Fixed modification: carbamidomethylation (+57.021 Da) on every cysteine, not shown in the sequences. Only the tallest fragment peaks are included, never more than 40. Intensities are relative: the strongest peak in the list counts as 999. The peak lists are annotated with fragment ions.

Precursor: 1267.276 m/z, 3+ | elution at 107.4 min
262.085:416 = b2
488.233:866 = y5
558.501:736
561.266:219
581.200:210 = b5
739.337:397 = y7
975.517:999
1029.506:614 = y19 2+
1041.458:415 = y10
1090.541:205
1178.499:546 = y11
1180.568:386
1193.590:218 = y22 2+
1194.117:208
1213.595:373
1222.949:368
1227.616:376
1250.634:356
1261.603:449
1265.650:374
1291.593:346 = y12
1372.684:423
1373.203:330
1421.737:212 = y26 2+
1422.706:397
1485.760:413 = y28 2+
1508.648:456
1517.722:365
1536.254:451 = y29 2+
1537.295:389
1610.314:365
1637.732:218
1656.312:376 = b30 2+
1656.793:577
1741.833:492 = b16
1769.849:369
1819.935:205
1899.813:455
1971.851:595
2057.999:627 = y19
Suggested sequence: TCGFDFTGAVEDISKIPEQSVLLLHACAHNPTGVD as its M+1 isotope (prob. 0.90)
Chemical formula: C165H256N44O55S2
Theoretical neutral mass: 3797.8029 Da
Intensity explained: 39%
Bond coverage: 12 of 34
From protein: Aspartate aminotransferase, mitochondrial (GOT2, P00505)
Residues: 186-220
Observed mass: 3798.806 Da (M+1 peak)
Order not shown by the fragments: T1-C2, G3-D5, G8-A9, V10-I13, S14-I16, P17-L23, A26-A28, H29-N30, P31-D35

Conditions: Sample source (organism): Homo sapiens. Recorded for this sample: strain: NB4; material: cells; medium: RPMI-1640; method: label-free nanoLC-MS/MS, Q Exactive, Top10 HCD. Dissociation method: HCD.